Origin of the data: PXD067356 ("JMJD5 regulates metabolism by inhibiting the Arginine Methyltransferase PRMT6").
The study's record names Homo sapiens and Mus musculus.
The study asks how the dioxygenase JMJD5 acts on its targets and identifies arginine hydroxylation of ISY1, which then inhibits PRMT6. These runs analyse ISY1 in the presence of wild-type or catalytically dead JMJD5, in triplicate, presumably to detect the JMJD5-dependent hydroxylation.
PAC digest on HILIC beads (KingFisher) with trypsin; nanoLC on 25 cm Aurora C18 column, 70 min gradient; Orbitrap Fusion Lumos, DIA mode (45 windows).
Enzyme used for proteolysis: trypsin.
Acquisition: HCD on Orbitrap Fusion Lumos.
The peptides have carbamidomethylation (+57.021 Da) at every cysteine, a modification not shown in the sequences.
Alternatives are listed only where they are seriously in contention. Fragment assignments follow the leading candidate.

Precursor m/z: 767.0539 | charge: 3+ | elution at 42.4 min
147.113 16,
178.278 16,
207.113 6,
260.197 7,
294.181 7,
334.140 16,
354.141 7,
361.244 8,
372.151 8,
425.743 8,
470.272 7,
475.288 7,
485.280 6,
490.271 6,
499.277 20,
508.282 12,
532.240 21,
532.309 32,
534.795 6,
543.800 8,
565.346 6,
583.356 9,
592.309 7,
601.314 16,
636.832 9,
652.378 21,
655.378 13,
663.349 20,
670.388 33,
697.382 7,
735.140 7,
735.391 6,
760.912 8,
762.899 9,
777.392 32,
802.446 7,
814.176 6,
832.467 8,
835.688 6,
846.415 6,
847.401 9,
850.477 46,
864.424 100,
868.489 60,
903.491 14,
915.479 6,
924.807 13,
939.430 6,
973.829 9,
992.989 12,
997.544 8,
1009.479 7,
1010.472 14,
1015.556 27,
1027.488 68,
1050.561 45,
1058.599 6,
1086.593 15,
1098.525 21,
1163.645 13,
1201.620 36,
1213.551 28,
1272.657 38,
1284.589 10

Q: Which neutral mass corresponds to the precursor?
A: Multiplying (m/z − 1.00728) by 3 gives a neutral mass of 2298.140 Da.

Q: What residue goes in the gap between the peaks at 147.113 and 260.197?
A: Gap 113.084: leucine or isoleucine (L/I), residue mass 113.084.

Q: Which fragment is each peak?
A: y(1) 147.113 | y(2) 260.197 | y(3) 361.244 | y(4) 475.288 | y(5) 532.309 | y(6) 663.349 | y(7) 777.392 | y(8) 864.424 | y(9) 1027.488 | y(10) 1098.525 | y(11) 1213.551 | y(12) 1284.589 | b(4) 470.272 | b(5) 583.356 | b(6) 670.388 | b(8) 868.489 | b(9) 1015.556 | b(9)^2+ 508.282 | b(10) 1086.593 | b(10)^2+ 543.800 | b(11) 1201.620 | b(11)^2+ 601.314 | b(12) 1272.657 | b(12)^2+ 636.832 | y(8)-H2O 846.415 | y(8)-NH3 847.401 | y(9)-H2O 1009.479 | b(5)-H2O 565.346 | b(6)-H2O 652.378 | b(8)-H2O 850.477 | b(8)-H2O^2+ 425.743 | b(9)-H2O 997.544 | b(9)-H2O^2+ 499.277 | b(10)-H2O^2+ 534.795 | b(11)-H2O^2+ 592.309 | a(10) 1058.599 | internal FAD 334.140 | internal PTFAD 532.240

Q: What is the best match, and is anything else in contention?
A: EAIRISPTFADAYSNMGNTLK (confidence 0.99)

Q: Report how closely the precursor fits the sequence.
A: m/z (calc) = 767.0511; error = +3.7 ppm.

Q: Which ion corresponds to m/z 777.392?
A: The signal at m/z 777.392 corresponds to y(7), namely the last 7 residues (NMGNTLK), charge 1+.

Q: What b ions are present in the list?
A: b4, b5, b6, b8, b9, b10, b11 and b12.

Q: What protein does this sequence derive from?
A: UDP-N-acetylglucosamine--peptide N-acetylglucosaminyltransferase 110 kDa subunit (OGT, O15294, Homo sapiens), residues 386 to 406 (not unique: other genes encoding it, 1).